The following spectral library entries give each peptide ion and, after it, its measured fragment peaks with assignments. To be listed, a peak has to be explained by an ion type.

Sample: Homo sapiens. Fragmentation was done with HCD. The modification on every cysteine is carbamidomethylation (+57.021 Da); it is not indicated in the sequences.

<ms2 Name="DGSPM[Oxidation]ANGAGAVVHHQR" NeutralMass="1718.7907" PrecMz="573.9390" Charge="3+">
<mass_to_charge>110.0726 173.0569 175.1206 232.0928 260.0888 289.1527 303.1795 338.6866 440.2399 452.2537 487.5797 487.9135 516.2797 516.5929 564.7891 577.2998 608.8243 676.3709 682.3347 698.8661 730.8707 731.3671 775.4369 903.4979</mass_to_charge>
<rel>0.046 0.103 0.031 0.036 0.058 0.037 0.043 0.046 0.178 0.081 0.852 1.000 0.048 0.034 0.043 0.256 0.226 0.118 0.089 0.147 0.217 0.249 0.044 0.107</rel>
<assignment>"immonium H" "b(2)" "y(1)" "a(3)" "b(3)" "y(4) 2+" "y(2)" "y(5) 2+" "y(3)" "y(8) 2+" "y(14) 3+" "y(14) 3+ iso1" "y(10) 2+" "y(15) 3+" "y(11)-NH3 2+" "y(4)" "y(12) 2+" "y(5)" "y(13) 2+" "y(14)-CH4SO 2+" "y(14) 2+" "y(14) 2+ iso1" "y(6)" "y(8)"</assignment>
</ms2>
Posterior probability: 99%

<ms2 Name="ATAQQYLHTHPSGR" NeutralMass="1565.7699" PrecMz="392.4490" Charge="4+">
<mass_to_charge>110.0715 136.0758 145.0971 155.0815 173.0920 200.1030 208.6162 239.1131 264.4680 319.1718 327.6685 387.1937 387.9466 388.1966 396.1985 416.2249 441.8898 452.7403 465.5687 499.2506 534.2723 553.2844 589.2956 589.7913 598.3014 653.8192 654.3239 662.3294</mass_to_charge>
<rel>0.141 0.126 0.689 0.206 0.538 0.359 1.000 0.138 0.156 0.222 0.259 0.217 0.269 0.293 0.518 0.879 0.223 0.306 0.942 0.324 0.531 0.213 0.378 0.749 0.745 0.298 0.475 0.183</rel>
<assignment>"immonium H" "immonium Y" "a(2)" "b(2)-H2O" "b(2)" "y(4)-NH3 2+" "y(4) 2+" "int(HT)" "y(7) 3+" "y(3)" "y(6) 2+" "y(7)-H2O 2+" "precursor-H2O 4+" "precursor-NH3 4+" "y(7) 2+" "y(4)" "y(11) 3+" "y(8) 2+" "y(12) 3+" "y(13) 3+" "y(9) 2+" "y(5)" "y(10)-H2O 2+" "y(10)-NH3 2+" "y(10) 2+" "y(11)-NH3 2+" "y(11)-NH3 2+ iso1" "y(11) 2+"</assignment>
</ms2>
Posterior probability: 99%

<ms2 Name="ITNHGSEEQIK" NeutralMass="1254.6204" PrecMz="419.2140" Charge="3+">
<mass_to_charge>110.0717 129.1025 130.0863 147.1129 187.1440 195.0875 216.0982 252.1095 260.1961 335.1475 353.1559 370.2462 388.2552 455.2246 464.2299 512.7386 517.2985 521.2542 562.7706 563.2651 571.7745 572.2764 646.3431 733.3719 790.3947 927.4585</mass_to_charge>
<rel>0.359 0.259 0.306 0.384 0.224 0.119 0.052 0.195 0.182 0.271 0.217 0.051 0.063 0.077 0.654 0.068 0.167 0.076 0.052 0.328 0.295 0.317 0.108 0.159 1.000 0.232</rel>
<assignment>"immonium H" "y(1)-H2O" "y(1)-NH3" "y(1)" "a(2)" "int(HG)" "int(TN)" "int(NH)" "y(2)" "int(TNH-H2O)" "int(TNH)" "y(3)-H2O" "y(3)" "y(8)-H2O 2+" "y(8) 2+" "y(9)-NH3 2+" "y(4)" "y(9) 2+" "y(10)-H2O 2+" "y(10)-NH3 2+" "y(10) 2+" "y(10) 2+ iso1" "y(5)" "y(6)" "y(7)" "y(8)"</assignment>
</ms2>
Posterior probability: 99%

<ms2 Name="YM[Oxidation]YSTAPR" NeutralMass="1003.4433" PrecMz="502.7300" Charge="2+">
<mass_to_charge>136.0759 158.0922 175.1192 247.1078 255.1456 272.1722 283.1107 311.1064 343.2096 444.2564 513.2762 531.2894 676.3428 677.3323 694.3526</mass_to_charge>
<rel>0.521 0.024 0.137 0.211 0.243 0.135 0.097 0.205 0.083 0.149 0.024 0.344 0.058 0.028 1.000</rel>
<assignment>"immonium Y" "y(1)-NH3" "y(1)" "b(2)-CH4SO" "y(2)-NH3" "y(2)" "a(2)" "b(2)" "y(3)" "y(4)" "y(5)-H2O" "y(5)" "y(6)-H2O" "y(6)-NH3" "y(6)"</assignment>
</ms2>
Posterior probability: 99%